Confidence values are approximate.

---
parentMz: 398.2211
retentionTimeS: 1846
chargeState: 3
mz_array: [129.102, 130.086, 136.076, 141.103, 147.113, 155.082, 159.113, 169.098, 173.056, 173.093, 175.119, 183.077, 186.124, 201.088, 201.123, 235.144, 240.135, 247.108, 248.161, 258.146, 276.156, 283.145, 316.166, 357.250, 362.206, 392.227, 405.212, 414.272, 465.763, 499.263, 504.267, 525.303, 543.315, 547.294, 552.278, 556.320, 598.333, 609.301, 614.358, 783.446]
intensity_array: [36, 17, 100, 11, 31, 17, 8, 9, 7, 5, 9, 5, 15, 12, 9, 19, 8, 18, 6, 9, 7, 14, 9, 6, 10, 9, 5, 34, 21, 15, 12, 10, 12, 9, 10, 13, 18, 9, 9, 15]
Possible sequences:
1. VYFK(cam)VHNTK (90%)
Mods: carbamidomethylation on K4
Formula: C56H85N15O14
Calculated mass: 1191.6400 Da
Precursor error: +1.2 ppm
Matched intensity: 52%
Bond coverage: 8 of 8
Protein match: 30K protein 25 (101746745, H9B458)
Residues: 170-178
Organism: Bombyx mori
Order not shown by the fragments: none
What each peak is: y(1)-H2O (129.102); y(1)-NH3 (130.086); Y immonium (136.076); y(1) (147.113); y(3)-NH3^2 (173.093); a(2) (235.144); y(2) (248.161); y(3) (362.206); y(6)^2 (392.227); y(7)^2 (465.763); y(4) (499.263); y(8)^2 (547.294); y(5) (598.333); y(6) (783.446)

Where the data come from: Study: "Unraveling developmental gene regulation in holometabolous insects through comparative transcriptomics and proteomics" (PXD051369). Source organism: Bombyx mori. Sample conditions: material: whole animal; time: pupa, day 3 post-pupation; stage: pupa. Enzymatic digestion was performed using trypsin. Fragmentation was carried out by HCD, with Orbitrap Exploris 480 as the instrument.